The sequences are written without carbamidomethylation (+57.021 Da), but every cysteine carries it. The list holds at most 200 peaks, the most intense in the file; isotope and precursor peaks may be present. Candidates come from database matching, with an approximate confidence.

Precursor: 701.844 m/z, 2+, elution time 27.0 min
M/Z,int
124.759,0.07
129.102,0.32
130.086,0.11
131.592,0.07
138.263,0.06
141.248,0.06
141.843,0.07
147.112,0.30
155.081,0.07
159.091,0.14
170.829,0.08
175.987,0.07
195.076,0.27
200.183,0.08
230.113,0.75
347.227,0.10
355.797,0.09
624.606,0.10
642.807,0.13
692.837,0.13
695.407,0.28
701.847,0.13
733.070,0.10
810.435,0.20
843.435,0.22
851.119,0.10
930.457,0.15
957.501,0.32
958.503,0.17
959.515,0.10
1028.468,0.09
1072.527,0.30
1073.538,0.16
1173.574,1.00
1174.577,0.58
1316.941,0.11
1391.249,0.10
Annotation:
y1 +K 147.112
y3 +SI 347.227
y6 +GKY 695.407
y7 +D 810.435
y8 +F 957.501
y9 +D 1072.527
y10 +T 1173.574
b2 +TQ 230.113
y1-H2O 129.102
y1-NH3 130.086
y11-NH3^2 642.807
parent-H2O^2 692.837
parent^2 701.847
y8 13C 958.503
y8 13C2 959.515
y9 13C 1073.538
y10 13C 1174.577
Plausible peptides:
#1 TQTDFDGKYSIK (prob. 99%)
Calculated mass: 1401.6776 Da | Backbone bonds with an ion: 7 of 11 | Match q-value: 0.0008 | Termini: one end was not made by the enzyme

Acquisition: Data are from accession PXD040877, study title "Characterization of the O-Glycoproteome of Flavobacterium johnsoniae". The biological source of the sample is Flavobacterium johnsoniae UW101. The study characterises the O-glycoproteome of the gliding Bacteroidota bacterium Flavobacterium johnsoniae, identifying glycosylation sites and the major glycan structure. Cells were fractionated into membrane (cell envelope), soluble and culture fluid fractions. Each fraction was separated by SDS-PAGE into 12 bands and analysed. Sample conditions: strain: UW101; extract: SDS-PAGE gel bands, trypsin digest. Protease for the digest: trypsin. Instrument used: Orbitrap Fusion Lumos.